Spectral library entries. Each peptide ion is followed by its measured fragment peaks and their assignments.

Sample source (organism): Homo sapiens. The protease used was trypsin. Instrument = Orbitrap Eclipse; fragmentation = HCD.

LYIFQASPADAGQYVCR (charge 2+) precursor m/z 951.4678
mass = 120.08, RelativeIntensity = 10, id = F immonium; mass = 129.10, RelativeIntensity = 3; mass = 136.07, RelativeIntensity = 17, id = Y immonium; mass = 138.05, RelativeIntensity = 5; mass = 165.10, RelativeIntensity = 4;
mass = 168.06, RelativeIntensity = 3; mass = 175.12, RelativeIntensity = 9, id = y1; mass = 181.55, RelativeIntensity = 7; mass = 200.10, RelativeIntensity = 5, id = internal QA; mass = 210.03, RelativeIntensity = 3;
mass = 233.16, RelativeIntensity = 8, id = internal IF-CO; mass = 249.16, RelativeIntensity = 38, id = a2; mass = 261.16, RelativeIntensity = 6, id = internal IF; mass = 276.14, RelativeIntensity = 18, id = internal FQ; mass = 277.15, RelativeIntensity = 65, id = b2;
mass = 284.13, RelativeIntensity = 5, id = internal PAD; mass = 347.17, RelativeIntensity = 9, id = internal FQA; mass = 348.19, RelativeIntensity = 4; mass = 375.17, RelativeIntensity = 3; mass = 377.20, RelativeIntensity = 4, id = y3;
mass = 389.22, RelativeIntensity = 11, id = internal IFQ; mass = 390.24, RelativeIntensity = 21, id = b3; mass = 391.25, RelativeIntensity = 3; mass = 424.22, RelativeIntensity = 4; mass = 460.25, RelativeIntensity = 6;
mass = 537.31, RelativeIntensity = 3, id = b4; mass = 540.26, RelativeIntensity = 10, id = y4; mass = 547.29, RelativeIntensity = 3; mass = 552.28, RelativeIntensity = 5, id = internal YIFQ; mass = 573.32, RelativeIntensity = 3;
mass = 578.31, RelativeIntensity = 3; mass = 582.34, RelativeIntensity = 4; mass = 606.29, RelativeIntensity = 3; mass = 623.32, RelativeIntensity = 6; mass = 665.34, RelativeIntensity = 4;
mass = 674.32, RelativeIntensity = 3, id = y13-H2O^2; mass = 675.31, RelativeIntensity = 3; mass = 692.33, RelativeIntensity = 3; mass = 703.34, RelativeIntensity = 3; mass = 708.39, RelativeIntensity = 3;
mass = 725.35, RelativeIntensity = 8, id = y6; mass = 736.41, RelativeIntensity = 8, id = b6; mass = 748.84, RelativeIntensity = 3; mass = 796.38, RelativeIntensity = 43, id = y7; mass = 798.38, RelativeIntensity = 7;
mass = 805.42, RelativeIntensity = 3, id = b7-H2O; mass = 823.45, RelativeIntensity = 3, id = b7; mass = 830.39, RelativeIntensity = 3; mass = 844.43, RelativeIntensity = 4; mass = 865.47, RelativeIntensity = 7;
mass = 911.41, RelativeIntensity = 7, id = y8; mass = 982.46, RelativeIntensity = 7, id = y9; mass = 1062.46, RelativeIntensity = 5, id = y10-NH3; mass = 1079.50, RelativeIntensity = 100, id = y10; mass = 1141.60, RelativeIntensity = 4;
mass = 1166.53, RelativeIntensity = 69, id = y11; mass = 1219.57, RelativeIntensity = 3, id = y12-H2O; mass = 1237.57, RelativeIntensity = 61, id = y12; mass = 1348.62, RelativeIntensity = 8, id = y13-NH3; mass = 1365.63, RelativeIntensity = 24, id = y13;
mass = 1512.70, RelativeIntensity = 23, id = y14; mass = 1514.68, RelativeIntensity = 8; mass = 1625.79, RelativeIntensity = 5, id = y15; mass = 1626.83, RelativeIntensity = 5
Confidence in the match: confident

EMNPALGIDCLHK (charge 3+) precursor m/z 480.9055
mass = 120.08, RelativeIntensity = 10; mass = 129.10, RelativeIntensity = 23, id = y1-H2O; mass = 130.09, RelativeIntensity = 13, id = y1-NH3; mass = 136.08, RelativeIntensity = 30; mass = 141.10, RelativeIntensity = 18;
mass = 143.12, RelativeIntensity = 12; mass = 147.11, RelativeIntensity = 41, id = y1; mass = 156.08, RelativeIntensity = 13; mass = 157.13, RelativeIntensity = 9; mass = 160.04, RelativeIntensity = 9;
mass = 167.08, RelativeIntensity = 60; mass = 169.10, RelativeIntensity = 31; mass = 170.12, RelativeIntensity = 9; mass = 175.12, RelativeIntensity = 20; mass = 181.54, RelativeIntensity = 14;
mass = 181.58, RelativeIntensity = 8; mass = 185.09, RelativeIntensity = 21; mass = 195.07, RelativeIntensity = 11; mass = 201.12, RelativeIntensity = 21; mass = 210.03, RelativeIntensity = 14;
mass = 212.10, RelativeIntensity = 14; mass = 215.08, RelativeIntensity = 11; mass = 233.10, RelativeIntensity = 18, id = a2; mass = 243.08, RelativeIntensity = 12, id = b2-H2O; mass = 246.64, RelativeIntensity = 19;
mass = 260.63, RelativeIntensity = 24; mass = 266.16, RelativeIntensity = 19, id = y2-H2O; mass = 275.12, RelativeIntensity = 8; mass = 283.14, RelativeIntensity = 9, id = internal NPA; mass = 284.17, RelativeIntensity = 23, id = y2;
mass = 294.17, RelativeIntensity = 27; mass = 322.18, RelativeIntensity = 100; mass = 328.17, RelativeIntensity = 12; mass = 342.17, RelativeIntensity = 27; mass = 357.12, RelativeIntensity = 31, id = b3-H2O;
mass = 358.18, RelativeIntensity = 25; mass = 375.13, RelativeIntensity = 8, id = b3; mass = 377.69, RelativeIntensity = 20; mass = 401.29, RelativeIntensity = 26; mass = 449.74, RelativeIntensity = 10, id = y8^2;
mass = 462.24, RelativeIntensity = 21; mass = 463.23, RelativeIntensity = 15; mass = 469.20, RelativeIntensity = 9; mass = 500.37, RelativeIntensity = 12; mass = 520.26, RelativeIntensity = 35;
mass = 533.79, RelativeIntensity = 51, id = y10^2; mass = 534.78, RelativeIntensity = 9; mass = 577.31, RelativeIntensity = 17; mass = 582.30, RelativeIntensity = 9, id = y11-NH3^2; mass = 587.39, RelativeIntensity = 74;
mass = 590.80, RelativeIntensity = 9, id = y11^2; mass = 608.84, RelativeIntensity = 9; mass = 615.29, RelativeIntensity = 36, id = y5; mass = 639.30, RelativeIntensity = 11; mass = 683.33, RelativeIntensity = 21;
mass = 686.46, RelativeIntensity = 27; mass = 726.39, RelativeIntensity = 11; mass = 728.38, RelativeIntensity = 9, id = y6; mass = 754.36, RelativeIntensity = 41; mass = 757.50, RelativeIntensity = 17;
mass = 785.40, RelativeIntensity = 63, id = y7; mass = 898.48, RelativeIntensity = 35, id = y8; mass = 920.55, RelativeIntensity = 13; mass = 969.52, RelativeIntensity = 13, id = y9
Confidence in the match: confident

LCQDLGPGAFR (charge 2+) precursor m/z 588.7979
mass = 120.08, RelativeIntensity = 16, id = F immonium; mass = 129.10, RelativeIntensity = 40; mass = 130.08, RelativeIntensity = 9; mass = 136.08, RelativeIntensity = 15; mass = 147.11, RelativeIntensity = 17;
mass = 158.09, RelativeIntensity = 5, id = y1-NH3; mass = 173.13, RelativeIntensity = 6; mass = 175.12, RelativeIntensity = 18, id = y1; mass = 178.05, RelativeIntensity = 11; mass = 189.11, RelativeIntensity = 15, id = a2;
mass = 199.18, RelativeIntensity = 6; mass = 200.14, RelativeIntensity = 7; mass = 210.02, RelativeIntensity = 11; mass = 217.10, RelativeIntensity = 12, id = b2; mass = 229.09, RelativeIntensity = 7;
mass = 232.07, RelativeIntensity = 8, id = internal CQ; mass = 233.17, RelativeIntensity = 6; mass = 235.11, RelativeIntensity = 6; mass = 237.12, RelativeIntensity = 14; mass = 239.11, RelativeIntensity = 6;
mass = 244.09, RelativeIntensity = 19, id = internal QD; mass = 251.15, RelativeIntensity = 6; mass = 255.14, RelativeIntensity = 5; mass = 260.20, RelativeIntensity = 7; mass = 272.17, RelativeIntensity = 13;
mass = 274.16, RelativeIntensity = 7, id = y5^2; mass = 322.19, RelativeIntensity = 8, id = y2; mass = 340.15, RelativeIntensity = 6; mass = 345.16, RelativeIntensity = 8, id = b3; mass = 347.10, RelativeIntensity = 17, id = internal CQD;
mass = 385.20, RelativeIntensity = 6; mass = 460.19, RelativeIntensity = 26, id = b4; mass = 461.18, RelativeIntensity = 8; mass = 471.74, RelativeIntensity = 22, id = y9-H2O^2; mass = 472.25, RelativeIntensity = 9;
mass = 480.75, RelativeIntensity = 12, id = y9^2; mass = 545.28, RelativeIntensity = 8; mass = 547.30, RelativeIntensity = 48, id = y5; mass = 567.73, RelativeIntensity = 5; mass = 570.26, RelativeIntensity = 8;
mass = 571.31, RelativeIntensity = 8; mass = 574.29, RelativeIntensity = 7; mass = 578.76, RelativeIntensity = 8; mass = 579.27, RelativeIntensity = 11; mass = 579.80, RelativeIntensity = 8, id = prec-H2O^2;
mass = 594.29, RelativeIntensity = 16; mass = 604.32, RelativeIntensity = 100, id = y6; mass = 655.32, RelativeIntensity = 7; mass = 717.40, RelativeIntensity = 43, id = y7; mass = 732.40, RelativeIntensity = 5;
mass = 752.87, RelativeIntensity = 6; mass = 763.41, RelativeIntensity = 9; mass = 773.43, RelativeIntensity = 6; mass = 832.43, RelativeIntensity = 42, id = y8; mass = 833.45, RelativeIntensity = 22;
mass = 834.44, RelativeIntensity = 9; mass = 903.46, RelativeIntensity = 9; mass = 904.45, RelativeIntensity = 7; mass = 932.42, RelativeIntensity = 7; mass = 943.51, RelativeIntensity = 10;
mass = 947.53, RelativeIntensity = 9; mass = 948.50, RelativeIntensity = 6; mass = 960.50, RelativeIntensity = 20, id = y9; mass = 1063.50, RelativeIntensity = 24, id = y10
Confidence in the match: confident